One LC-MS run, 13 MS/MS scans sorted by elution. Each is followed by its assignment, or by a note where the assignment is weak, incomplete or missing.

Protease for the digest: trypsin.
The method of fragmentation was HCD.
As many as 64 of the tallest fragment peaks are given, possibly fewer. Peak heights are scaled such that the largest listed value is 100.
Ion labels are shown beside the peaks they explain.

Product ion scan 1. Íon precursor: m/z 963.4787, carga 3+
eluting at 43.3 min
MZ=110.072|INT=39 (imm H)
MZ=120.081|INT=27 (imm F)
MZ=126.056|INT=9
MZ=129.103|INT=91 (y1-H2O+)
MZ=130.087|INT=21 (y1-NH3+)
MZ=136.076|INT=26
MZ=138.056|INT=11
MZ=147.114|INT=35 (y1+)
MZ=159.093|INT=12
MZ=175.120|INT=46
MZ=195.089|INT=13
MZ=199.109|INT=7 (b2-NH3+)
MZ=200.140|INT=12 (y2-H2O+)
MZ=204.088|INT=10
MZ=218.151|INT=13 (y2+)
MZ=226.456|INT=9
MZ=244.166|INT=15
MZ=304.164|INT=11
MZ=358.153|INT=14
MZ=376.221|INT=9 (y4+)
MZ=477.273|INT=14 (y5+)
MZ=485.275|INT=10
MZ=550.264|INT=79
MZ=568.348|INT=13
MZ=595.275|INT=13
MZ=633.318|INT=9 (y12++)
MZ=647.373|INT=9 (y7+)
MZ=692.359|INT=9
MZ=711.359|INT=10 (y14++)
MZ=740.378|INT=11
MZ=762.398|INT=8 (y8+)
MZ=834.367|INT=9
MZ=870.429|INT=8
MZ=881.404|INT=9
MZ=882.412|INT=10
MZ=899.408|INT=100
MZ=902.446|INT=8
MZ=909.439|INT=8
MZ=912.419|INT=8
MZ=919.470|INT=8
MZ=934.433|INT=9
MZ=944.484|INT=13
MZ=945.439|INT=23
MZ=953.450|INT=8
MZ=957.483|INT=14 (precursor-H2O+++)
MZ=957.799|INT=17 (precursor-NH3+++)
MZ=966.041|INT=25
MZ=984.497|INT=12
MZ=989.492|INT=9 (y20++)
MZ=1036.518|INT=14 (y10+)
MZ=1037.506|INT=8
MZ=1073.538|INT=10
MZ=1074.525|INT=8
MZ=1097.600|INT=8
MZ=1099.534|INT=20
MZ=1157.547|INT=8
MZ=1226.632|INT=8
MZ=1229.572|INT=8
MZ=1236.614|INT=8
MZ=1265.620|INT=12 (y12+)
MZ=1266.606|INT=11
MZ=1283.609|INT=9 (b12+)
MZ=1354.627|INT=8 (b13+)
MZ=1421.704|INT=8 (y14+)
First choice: KSEGFNTFSLGDALGVTQHHDAVTGTAK (0.90)

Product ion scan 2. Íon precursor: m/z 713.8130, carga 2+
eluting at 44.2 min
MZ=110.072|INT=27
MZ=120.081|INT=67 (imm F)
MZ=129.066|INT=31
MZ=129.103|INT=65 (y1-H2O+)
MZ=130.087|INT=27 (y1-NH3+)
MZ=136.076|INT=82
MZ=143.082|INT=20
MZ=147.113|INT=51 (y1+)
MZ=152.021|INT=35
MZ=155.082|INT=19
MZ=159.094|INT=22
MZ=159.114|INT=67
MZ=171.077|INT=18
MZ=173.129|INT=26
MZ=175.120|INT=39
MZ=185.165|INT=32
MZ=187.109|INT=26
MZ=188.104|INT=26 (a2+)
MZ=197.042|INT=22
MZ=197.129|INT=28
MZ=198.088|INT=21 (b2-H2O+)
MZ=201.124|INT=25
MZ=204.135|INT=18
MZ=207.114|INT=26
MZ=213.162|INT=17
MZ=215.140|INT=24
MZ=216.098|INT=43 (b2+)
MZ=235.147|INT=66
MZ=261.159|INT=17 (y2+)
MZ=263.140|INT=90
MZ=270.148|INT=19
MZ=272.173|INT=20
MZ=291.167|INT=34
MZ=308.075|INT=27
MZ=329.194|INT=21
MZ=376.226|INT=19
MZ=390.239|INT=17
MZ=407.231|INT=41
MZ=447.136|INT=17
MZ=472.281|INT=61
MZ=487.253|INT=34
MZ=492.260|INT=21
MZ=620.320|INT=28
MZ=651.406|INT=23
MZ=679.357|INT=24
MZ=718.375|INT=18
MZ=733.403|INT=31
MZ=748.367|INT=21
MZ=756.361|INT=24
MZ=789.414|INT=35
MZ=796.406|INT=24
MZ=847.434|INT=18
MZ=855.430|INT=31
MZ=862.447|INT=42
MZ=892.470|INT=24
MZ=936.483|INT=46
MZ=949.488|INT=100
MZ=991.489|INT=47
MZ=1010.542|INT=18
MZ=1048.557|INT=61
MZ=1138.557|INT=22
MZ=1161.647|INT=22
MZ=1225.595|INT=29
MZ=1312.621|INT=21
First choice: NTAEDLDEFMNK (0.90)
Probable co-eluting peptide: YVIVGGGVAAGYAAR/2 at m/z 712.39, with y1+ 175.12, b2+ 263.14, b3+ 376.23, y10+ 892.47, y11+ 949.49, y12+ 1048.56

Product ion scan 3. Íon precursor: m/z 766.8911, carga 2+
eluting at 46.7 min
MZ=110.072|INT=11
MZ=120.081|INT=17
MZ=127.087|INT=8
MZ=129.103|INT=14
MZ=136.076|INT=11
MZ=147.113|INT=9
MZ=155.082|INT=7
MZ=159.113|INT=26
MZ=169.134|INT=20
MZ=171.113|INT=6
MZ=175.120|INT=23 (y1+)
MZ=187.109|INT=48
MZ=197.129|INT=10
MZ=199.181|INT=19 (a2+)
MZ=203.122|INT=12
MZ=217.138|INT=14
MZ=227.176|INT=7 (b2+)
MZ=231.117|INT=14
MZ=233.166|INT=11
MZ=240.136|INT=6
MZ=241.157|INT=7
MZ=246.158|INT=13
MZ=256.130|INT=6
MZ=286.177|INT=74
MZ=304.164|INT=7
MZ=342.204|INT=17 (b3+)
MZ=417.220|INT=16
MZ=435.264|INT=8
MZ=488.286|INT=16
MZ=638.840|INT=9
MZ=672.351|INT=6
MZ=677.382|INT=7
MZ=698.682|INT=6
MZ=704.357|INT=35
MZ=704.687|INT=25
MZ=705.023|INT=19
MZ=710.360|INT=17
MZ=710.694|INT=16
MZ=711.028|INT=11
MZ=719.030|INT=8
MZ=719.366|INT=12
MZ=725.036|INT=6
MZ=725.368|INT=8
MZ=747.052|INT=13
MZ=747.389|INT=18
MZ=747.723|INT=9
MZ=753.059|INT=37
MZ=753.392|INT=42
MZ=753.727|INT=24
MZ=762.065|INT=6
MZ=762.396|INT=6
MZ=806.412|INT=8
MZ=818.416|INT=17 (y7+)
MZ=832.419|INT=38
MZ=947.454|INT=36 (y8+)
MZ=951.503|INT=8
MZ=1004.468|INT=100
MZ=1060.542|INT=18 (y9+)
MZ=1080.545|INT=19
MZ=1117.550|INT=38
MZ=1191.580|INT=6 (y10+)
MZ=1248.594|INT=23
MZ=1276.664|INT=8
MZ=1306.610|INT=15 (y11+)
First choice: LIDMLESNNTNLR (0.99)

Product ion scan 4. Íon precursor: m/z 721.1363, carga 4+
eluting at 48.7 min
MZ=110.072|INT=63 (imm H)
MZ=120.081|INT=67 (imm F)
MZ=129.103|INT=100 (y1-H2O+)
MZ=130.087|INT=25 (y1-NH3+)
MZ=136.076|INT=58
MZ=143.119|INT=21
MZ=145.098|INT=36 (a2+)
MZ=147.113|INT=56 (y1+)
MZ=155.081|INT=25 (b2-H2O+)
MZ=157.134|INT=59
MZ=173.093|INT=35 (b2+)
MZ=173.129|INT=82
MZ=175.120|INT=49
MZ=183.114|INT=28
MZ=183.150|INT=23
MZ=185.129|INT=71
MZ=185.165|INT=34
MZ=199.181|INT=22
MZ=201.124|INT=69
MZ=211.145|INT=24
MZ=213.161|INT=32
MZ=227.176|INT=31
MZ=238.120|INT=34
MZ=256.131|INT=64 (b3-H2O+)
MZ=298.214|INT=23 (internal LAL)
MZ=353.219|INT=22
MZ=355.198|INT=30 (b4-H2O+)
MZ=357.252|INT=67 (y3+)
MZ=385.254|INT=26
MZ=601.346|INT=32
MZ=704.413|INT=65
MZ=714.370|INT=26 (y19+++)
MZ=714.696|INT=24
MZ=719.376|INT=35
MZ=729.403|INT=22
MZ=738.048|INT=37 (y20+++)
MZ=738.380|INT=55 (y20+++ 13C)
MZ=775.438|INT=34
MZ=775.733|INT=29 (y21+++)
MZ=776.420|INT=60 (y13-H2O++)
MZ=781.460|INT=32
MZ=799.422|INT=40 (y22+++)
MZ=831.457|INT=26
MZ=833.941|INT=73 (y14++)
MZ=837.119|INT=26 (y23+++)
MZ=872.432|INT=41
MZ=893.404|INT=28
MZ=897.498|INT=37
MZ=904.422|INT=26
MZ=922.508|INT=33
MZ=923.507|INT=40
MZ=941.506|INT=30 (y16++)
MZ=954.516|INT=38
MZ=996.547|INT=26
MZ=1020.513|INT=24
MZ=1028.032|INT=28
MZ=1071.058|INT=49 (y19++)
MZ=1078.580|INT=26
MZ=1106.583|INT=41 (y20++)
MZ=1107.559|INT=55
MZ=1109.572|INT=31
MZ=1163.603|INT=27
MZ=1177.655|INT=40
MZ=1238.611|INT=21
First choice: ATTVLALASGDSKPEDFNRPGHIFPLK (0.90)

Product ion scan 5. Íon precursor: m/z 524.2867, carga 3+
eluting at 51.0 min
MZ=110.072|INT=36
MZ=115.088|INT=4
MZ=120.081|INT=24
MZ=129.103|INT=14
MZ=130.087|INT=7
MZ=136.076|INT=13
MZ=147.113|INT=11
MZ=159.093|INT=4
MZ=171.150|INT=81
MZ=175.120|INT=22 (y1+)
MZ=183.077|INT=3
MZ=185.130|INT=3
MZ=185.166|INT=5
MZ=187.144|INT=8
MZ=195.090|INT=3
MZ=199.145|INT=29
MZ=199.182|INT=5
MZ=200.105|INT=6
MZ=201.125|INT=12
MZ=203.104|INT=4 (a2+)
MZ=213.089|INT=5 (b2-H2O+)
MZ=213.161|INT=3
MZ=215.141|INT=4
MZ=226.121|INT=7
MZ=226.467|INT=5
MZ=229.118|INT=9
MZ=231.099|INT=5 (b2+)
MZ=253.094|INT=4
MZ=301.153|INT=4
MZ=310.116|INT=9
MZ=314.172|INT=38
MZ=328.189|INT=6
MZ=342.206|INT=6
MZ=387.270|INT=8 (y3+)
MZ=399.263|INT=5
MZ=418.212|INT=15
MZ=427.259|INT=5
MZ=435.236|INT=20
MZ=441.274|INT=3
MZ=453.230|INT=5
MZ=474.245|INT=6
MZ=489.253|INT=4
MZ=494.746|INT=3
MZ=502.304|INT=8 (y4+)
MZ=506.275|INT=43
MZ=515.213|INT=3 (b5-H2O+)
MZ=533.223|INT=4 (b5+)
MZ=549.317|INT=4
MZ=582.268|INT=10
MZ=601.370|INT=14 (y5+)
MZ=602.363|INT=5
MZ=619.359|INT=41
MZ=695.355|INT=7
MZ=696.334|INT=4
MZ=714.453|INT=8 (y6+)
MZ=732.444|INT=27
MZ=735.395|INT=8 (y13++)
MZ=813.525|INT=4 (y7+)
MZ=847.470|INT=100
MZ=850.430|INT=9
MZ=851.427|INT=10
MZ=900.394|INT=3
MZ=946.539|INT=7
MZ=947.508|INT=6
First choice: TENTSPQVIVDVIR (0.90)
Probable co-eluting peptide: VVDLLAPYR/2 at m/z 523.31, with b2+ 199.15, b3+ 314.17, b4+ 427.26, y3+ 435.24, y4+ 506.28, y5+ 619.36, y6+ 732.44, y7+ 847.47, y8+ 946.54

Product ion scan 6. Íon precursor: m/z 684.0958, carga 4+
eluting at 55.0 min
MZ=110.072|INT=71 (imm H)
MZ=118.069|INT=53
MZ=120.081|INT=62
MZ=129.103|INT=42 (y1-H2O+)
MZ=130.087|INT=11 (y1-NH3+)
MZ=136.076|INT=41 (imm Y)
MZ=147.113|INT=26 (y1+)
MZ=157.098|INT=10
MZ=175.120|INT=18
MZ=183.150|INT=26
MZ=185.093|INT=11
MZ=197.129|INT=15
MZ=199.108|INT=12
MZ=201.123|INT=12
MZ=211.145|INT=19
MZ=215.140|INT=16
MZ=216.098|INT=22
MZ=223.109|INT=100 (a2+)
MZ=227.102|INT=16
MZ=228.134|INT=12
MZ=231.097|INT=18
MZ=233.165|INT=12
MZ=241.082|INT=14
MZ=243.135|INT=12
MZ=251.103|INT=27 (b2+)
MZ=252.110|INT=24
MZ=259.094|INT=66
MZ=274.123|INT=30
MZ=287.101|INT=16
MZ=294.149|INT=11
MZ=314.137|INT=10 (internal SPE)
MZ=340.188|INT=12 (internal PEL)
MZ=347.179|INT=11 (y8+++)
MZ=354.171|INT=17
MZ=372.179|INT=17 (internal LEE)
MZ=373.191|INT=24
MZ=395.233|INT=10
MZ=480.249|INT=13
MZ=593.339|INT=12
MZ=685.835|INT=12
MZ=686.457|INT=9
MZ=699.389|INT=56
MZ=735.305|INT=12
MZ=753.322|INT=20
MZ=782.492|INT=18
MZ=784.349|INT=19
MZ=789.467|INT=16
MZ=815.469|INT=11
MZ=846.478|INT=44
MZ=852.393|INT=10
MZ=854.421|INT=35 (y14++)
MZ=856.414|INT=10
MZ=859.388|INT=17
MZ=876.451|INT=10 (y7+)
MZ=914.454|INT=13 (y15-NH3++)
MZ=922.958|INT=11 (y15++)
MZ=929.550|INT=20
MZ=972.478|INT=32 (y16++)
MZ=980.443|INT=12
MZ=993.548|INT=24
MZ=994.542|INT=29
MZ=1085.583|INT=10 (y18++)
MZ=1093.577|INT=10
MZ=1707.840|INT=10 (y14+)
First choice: SYSPELIVHPILEESYSIRDEEK (0.90)

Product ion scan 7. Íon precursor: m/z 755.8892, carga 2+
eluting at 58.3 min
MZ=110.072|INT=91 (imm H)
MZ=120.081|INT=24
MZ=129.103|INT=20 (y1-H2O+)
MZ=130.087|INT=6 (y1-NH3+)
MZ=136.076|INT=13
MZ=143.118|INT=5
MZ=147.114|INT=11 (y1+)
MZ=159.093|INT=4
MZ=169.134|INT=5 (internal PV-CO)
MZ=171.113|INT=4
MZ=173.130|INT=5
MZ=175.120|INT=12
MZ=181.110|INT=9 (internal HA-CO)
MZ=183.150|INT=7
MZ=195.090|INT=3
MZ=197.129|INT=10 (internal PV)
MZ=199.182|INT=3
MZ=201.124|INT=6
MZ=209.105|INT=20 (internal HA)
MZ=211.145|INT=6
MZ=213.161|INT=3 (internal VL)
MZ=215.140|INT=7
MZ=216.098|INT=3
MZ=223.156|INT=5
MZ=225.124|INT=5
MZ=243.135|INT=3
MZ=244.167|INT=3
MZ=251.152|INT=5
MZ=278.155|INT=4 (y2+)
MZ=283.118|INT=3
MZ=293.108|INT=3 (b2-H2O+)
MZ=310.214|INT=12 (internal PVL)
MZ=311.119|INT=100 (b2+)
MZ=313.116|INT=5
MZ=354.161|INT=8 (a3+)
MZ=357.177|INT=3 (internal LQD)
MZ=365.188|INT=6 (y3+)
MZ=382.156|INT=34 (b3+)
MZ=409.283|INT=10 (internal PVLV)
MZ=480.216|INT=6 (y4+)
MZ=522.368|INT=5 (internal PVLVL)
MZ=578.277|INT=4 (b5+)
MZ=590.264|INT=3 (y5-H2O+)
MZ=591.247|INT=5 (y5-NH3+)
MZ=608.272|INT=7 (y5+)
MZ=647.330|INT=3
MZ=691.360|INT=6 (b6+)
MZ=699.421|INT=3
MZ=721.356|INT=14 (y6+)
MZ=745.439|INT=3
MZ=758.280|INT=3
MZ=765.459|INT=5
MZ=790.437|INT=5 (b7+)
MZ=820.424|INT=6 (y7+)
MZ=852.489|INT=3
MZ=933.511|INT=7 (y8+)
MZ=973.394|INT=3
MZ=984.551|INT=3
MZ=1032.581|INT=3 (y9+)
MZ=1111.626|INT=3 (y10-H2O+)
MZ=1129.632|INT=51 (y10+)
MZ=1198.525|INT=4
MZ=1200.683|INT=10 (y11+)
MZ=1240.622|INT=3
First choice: [Acetyl]-MHAPVLVLQDSMK (0.99)

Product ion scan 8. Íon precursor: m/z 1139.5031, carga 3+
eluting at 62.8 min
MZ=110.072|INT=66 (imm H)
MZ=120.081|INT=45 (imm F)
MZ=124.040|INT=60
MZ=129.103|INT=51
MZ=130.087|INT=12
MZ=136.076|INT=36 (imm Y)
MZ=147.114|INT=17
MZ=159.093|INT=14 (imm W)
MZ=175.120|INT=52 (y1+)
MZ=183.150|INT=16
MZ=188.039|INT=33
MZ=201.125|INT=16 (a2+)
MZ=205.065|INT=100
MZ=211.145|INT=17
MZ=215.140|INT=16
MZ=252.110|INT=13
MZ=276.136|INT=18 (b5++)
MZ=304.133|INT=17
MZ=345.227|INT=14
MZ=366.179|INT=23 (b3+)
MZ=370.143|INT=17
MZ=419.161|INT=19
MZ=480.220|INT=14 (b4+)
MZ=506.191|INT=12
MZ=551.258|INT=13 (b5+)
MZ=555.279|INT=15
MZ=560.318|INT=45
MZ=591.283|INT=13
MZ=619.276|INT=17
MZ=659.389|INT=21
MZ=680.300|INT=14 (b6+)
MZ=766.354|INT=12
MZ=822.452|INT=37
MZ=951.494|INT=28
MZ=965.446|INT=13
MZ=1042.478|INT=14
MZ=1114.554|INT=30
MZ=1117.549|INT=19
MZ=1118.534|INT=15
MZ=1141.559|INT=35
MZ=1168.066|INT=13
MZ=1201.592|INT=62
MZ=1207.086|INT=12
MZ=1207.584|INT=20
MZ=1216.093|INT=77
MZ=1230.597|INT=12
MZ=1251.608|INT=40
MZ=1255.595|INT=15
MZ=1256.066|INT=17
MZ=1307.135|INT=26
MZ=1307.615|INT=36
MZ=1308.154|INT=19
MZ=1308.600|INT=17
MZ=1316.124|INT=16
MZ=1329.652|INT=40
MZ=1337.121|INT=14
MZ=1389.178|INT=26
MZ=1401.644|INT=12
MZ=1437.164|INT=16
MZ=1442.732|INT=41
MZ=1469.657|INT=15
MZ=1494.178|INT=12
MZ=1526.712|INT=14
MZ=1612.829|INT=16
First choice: IDHNAEYFTFEGWYDDRPSSFM[Oxidation]VYAPSR (0.60)

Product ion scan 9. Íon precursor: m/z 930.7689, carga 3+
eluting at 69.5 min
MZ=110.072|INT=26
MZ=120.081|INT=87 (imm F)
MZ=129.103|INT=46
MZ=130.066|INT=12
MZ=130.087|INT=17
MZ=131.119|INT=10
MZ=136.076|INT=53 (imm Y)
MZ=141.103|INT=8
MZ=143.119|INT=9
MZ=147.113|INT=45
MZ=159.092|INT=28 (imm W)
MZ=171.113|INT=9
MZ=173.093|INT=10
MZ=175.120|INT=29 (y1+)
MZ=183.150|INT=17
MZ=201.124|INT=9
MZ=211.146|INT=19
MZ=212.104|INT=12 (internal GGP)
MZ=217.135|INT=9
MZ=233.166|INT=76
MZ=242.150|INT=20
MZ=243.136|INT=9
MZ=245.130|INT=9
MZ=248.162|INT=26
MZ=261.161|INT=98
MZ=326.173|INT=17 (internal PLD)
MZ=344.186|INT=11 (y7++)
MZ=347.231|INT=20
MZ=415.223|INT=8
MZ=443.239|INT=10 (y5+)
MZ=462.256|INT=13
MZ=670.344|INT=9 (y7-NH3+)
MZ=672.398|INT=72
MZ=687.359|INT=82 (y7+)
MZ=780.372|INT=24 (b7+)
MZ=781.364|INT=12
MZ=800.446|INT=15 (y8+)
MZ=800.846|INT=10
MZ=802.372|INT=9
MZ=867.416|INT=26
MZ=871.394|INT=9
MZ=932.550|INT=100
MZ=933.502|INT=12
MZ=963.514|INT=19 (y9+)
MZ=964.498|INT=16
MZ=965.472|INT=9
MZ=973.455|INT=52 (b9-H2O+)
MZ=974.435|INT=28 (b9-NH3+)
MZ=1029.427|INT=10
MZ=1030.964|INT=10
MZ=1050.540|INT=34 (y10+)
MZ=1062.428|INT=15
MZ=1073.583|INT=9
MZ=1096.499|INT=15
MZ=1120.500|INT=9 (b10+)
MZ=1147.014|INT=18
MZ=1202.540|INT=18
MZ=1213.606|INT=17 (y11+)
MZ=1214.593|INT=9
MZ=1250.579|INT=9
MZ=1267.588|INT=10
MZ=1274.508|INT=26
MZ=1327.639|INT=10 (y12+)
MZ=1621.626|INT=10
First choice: WPLDGPNPNETNQNYSYLPFGGGPR (0.90)

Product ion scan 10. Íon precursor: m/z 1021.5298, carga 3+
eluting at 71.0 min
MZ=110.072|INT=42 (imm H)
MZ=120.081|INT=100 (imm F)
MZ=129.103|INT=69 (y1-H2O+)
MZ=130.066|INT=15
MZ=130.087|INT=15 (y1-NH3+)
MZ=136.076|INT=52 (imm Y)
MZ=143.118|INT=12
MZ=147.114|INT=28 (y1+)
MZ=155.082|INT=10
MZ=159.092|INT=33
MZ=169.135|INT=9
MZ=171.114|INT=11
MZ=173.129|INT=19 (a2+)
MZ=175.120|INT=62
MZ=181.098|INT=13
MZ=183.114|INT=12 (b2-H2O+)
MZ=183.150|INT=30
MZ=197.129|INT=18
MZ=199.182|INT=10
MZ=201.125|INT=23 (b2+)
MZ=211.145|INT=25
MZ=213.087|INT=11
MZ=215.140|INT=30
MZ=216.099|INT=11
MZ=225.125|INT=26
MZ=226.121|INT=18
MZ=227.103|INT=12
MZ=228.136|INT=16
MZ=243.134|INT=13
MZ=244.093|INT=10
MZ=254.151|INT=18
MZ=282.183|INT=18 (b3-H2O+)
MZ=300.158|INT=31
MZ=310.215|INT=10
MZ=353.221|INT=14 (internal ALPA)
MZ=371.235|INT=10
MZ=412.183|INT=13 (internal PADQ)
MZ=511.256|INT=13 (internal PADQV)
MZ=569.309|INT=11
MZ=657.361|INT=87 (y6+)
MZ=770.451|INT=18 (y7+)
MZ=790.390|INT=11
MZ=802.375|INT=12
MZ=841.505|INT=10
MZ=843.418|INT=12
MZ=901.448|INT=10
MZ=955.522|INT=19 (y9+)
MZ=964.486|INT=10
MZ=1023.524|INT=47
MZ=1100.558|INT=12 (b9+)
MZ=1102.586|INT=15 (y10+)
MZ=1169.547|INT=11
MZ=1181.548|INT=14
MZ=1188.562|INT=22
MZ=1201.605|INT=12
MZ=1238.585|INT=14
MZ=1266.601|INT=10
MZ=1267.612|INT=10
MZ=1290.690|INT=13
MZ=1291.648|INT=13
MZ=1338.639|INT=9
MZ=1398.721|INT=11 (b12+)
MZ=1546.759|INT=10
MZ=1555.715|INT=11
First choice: VTVFQQPHYLANFVQSTFNALPADQVK (0.90)

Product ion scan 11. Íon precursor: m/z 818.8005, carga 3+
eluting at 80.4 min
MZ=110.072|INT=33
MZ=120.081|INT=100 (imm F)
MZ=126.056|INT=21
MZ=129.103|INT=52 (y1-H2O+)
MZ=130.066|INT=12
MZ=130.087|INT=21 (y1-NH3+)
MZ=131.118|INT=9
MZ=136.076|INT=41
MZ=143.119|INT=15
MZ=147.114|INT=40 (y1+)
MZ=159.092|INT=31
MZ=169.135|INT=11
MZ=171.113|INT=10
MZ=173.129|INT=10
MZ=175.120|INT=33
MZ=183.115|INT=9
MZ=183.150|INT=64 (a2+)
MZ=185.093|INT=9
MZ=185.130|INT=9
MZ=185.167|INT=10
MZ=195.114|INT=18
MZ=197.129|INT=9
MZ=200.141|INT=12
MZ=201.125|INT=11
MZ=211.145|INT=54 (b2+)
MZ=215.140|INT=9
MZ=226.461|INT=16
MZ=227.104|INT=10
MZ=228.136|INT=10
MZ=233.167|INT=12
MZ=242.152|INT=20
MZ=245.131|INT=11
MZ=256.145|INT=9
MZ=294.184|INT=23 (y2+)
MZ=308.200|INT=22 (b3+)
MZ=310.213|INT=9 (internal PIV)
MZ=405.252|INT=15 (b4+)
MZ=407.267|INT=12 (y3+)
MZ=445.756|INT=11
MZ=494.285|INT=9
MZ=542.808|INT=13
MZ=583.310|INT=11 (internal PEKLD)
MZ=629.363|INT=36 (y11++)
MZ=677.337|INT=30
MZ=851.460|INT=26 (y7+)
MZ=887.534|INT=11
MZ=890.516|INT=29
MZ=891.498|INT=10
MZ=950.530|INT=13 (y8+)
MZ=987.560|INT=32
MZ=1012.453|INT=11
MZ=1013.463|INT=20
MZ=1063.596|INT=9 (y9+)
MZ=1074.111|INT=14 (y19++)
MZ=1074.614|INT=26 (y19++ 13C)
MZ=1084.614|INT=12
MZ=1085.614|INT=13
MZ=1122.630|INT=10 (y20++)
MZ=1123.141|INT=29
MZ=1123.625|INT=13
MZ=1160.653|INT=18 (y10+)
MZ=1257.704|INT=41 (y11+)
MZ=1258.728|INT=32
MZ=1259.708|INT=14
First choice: LPPPPLPEKLDPPIVTLDDLFK (0.98)

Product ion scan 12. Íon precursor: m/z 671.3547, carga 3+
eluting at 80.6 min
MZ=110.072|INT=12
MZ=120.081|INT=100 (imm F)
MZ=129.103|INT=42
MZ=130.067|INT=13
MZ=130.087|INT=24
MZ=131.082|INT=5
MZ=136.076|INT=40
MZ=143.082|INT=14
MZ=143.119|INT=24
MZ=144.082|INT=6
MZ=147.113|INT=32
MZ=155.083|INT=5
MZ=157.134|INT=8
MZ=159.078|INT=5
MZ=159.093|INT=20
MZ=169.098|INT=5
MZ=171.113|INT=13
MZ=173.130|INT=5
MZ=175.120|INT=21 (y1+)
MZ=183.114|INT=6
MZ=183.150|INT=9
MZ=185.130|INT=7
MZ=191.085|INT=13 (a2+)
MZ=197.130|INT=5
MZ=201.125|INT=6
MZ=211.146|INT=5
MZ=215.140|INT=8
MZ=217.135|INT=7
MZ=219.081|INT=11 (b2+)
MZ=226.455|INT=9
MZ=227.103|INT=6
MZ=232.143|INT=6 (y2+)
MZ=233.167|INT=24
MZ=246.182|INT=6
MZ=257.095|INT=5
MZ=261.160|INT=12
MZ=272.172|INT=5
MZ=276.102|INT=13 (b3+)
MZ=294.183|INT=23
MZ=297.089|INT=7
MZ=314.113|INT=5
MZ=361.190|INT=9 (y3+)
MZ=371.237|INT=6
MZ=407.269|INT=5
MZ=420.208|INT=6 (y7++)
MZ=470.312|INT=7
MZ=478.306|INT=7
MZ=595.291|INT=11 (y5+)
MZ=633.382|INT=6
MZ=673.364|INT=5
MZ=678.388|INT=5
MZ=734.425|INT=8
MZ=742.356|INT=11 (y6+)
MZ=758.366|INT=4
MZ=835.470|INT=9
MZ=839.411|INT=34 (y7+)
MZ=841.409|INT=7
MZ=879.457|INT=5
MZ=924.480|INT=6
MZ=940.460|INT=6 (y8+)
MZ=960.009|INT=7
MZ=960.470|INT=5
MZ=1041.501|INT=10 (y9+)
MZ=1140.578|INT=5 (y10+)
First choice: SMGILTVGIVTTPFSFEGR (0.99)

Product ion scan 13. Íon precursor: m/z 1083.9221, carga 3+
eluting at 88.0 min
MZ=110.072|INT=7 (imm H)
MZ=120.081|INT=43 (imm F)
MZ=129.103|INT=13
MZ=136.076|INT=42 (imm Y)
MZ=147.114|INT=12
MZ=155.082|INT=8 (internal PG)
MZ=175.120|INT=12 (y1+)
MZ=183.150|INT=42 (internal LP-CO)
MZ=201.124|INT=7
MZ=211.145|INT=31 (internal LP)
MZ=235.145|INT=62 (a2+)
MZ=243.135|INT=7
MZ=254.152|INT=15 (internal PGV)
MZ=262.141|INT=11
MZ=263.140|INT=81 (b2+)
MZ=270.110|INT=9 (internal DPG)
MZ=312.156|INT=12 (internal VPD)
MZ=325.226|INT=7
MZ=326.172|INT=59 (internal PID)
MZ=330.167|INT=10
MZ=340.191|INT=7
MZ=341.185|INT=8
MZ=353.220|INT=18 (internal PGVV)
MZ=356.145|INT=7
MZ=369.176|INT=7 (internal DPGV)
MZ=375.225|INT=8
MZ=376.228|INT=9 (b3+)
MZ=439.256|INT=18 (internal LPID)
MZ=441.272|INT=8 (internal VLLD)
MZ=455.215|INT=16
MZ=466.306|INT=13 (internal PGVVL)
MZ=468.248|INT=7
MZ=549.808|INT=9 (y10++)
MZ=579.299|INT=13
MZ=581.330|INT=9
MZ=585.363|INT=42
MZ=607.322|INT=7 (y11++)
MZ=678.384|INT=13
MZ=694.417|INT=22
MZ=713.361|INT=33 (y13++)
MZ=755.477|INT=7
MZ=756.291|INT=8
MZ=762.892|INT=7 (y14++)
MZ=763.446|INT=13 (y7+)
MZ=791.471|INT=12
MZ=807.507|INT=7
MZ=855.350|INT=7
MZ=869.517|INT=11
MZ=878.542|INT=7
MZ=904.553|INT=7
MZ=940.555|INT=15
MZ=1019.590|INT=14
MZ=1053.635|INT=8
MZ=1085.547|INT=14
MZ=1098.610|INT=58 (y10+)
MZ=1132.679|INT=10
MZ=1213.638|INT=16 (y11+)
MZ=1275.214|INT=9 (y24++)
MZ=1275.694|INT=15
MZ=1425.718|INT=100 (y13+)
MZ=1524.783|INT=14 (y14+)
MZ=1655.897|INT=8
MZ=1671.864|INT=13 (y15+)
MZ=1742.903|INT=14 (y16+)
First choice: VYLPIDPGVVLLDIAFVPDDPTHGFLLGTR (0.90)